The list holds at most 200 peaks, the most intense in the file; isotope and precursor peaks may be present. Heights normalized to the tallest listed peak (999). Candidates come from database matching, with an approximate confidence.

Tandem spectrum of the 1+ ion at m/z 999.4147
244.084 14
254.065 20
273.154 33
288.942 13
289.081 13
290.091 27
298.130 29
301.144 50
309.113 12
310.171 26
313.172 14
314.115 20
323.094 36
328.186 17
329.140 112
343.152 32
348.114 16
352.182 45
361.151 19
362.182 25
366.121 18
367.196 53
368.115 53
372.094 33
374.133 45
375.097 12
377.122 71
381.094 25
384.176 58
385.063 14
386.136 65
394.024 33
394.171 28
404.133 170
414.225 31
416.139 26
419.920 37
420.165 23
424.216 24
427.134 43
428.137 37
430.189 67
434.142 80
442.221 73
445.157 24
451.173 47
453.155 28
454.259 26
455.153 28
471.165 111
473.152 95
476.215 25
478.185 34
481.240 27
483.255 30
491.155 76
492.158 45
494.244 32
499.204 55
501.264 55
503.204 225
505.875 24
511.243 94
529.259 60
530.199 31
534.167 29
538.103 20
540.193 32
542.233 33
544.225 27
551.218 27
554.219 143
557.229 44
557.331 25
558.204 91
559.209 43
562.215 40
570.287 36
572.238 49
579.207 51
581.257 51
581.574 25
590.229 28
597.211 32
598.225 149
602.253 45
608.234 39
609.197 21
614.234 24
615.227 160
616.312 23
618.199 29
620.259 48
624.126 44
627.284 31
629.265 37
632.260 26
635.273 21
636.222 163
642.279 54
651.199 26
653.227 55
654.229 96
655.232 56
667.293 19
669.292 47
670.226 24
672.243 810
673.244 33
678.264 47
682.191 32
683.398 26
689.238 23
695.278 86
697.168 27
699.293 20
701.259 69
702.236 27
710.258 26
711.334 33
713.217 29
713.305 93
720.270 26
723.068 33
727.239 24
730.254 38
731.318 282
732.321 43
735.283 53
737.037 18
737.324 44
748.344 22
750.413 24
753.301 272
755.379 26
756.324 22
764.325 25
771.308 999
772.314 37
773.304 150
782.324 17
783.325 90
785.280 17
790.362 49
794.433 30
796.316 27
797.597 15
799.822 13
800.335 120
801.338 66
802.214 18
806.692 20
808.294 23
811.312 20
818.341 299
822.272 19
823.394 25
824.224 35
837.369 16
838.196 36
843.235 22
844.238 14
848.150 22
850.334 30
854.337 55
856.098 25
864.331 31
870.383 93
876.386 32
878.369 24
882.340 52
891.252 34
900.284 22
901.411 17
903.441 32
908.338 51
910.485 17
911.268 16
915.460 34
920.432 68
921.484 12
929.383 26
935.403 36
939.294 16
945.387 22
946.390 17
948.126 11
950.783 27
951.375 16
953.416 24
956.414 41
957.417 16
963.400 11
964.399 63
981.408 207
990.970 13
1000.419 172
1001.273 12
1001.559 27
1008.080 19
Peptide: EVVGGSSDSY
Conf.: 99%
Theoretical neutral mass: 998.4193 Da
Precursor mass error: -11.9 ppm
Explained intensity: 41%
Backbone bonds with an ion: 8 of 9
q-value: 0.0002
Protein: Corneodesmosin (CDSN, Q15517)
Location: 297-306
Organism: Homo sapiens
Order not fixed by the main ion series: S7-D8
Peak identities:
301.144: int. VGGS
328.186: b3
377.122: int. SSDS
424.216: b5-H2O
442.221: b5
453.155: y4-H2O
471.165: y4
501.264: a6
511.243: b6-H2O
529.259: b6
540.193: y5-H2O
558.204: y5
559.209: y5 isotope
597.211: y6-H2O
615.227: y6
654.229: y7-H2O
655.232: y7-H2O isotope
672.243: y7
673.244: y7 isotope
713.305: b8-H2O
731.318: b8
732.321: b8 isotope
753.301: y8-H2O
771.308: y8
772.314: y8 isotope
790.362: a9
800.335: b9-H2O
801.338: b9-H2O isotope
818.341: b9
870.383: y9
981.408: p-H2O

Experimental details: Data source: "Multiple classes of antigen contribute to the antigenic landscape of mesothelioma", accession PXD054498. The sample derives from Homo sapiens. Sample details: material: pleural effusion cells; clinical group: epithelioid malignant pleural mesothelioma; extract: HLA class I peptides (W6/32 immunoprecipitation). Proteolytic digestion was not part of the sample preparation. Acquisition instrument: Bruker Daltonics timsTOF series.